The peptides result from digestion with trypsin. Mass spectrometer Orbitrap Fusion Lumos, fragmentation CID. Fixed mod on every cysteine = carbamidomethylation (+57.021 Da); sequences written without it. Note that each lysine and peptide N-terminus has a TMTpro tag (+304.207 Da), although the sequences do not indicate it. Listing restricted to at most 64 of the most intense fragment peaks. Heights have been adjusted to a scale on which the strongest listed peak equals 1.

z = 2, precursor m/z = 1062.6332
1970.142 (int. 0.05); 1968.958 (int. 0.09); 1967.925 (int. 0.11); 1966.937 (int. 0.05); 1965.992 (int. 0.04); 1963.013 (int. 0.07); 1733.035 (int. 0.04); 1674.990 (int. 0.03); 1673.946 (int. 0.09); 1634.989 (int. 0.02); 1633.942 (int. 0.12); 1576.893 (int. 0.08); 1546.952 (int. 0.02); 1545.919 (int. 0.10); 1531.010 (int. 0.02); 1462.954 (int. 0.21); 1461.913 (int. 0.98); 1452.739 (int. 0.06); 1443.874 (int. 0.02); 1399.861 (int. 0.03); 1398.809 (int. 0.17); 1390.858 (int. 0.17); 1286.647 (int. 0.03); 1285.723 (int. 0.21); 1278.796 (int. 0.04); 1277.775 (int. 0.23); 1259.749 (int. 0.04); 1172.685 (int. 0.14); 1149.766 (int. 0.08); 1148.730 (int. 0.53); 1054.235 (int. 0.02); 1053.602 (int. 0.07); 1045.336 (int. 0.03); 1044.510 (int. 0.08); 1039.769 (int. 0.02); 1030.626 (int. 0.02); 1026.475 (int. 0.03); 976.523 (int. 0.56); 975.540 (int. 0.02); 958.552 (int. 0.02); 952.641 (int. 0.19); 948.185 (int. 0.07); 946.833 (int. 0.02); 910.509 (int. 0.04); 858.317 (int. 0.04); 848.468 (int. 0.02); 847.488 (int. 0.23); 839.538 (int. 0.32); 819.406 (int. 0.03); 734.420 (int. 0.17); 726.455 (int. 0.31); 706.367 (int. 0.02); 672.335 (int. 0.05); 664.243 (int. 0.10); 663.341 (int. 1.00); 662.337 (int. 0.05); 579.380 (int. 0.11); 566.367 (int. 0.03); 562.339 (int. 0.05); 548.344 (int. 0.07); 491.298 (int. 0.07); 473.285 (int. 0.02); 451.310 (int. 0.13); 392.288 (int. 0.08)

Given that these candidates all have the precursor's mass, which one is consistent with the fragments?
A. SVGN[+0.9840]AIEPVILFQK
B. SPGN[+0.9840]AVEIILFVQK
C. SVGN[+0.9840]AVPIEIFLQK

Answer A: SVGN[+0.9840]AIEPVILFQK. Matched b and y ions by option: 23 for A, 5 for B and 17 for C.

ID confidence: confident
Assigned peaks:
mz,ion
451.310,y_1
491.298,b_2
548.344,b_3
562.339,y_2-NH3
566.367,y_7-NH3++
579.380,y_2
663.341,b_4
726.455,y_3
734.420,b_5
839.538,y_4
847.488,b_6
952.641,y_5
958.552,b_7-H2O
976.523,b_7
1053.602,precursor-H2O++
1148.730,y_7
1172.685,b_9
1259.749,y_8-H2O
1277.775,y_8
1278.796,y_8 isotope
1285.723,b_10
1390.858,y_9
1398.809,b_11
1443.874,y_10-H2O
1461.913,y_10
1545.919,b_12
1576.893,y_11
1633.942,y_12
1673.946,b_13
1733.035,y_13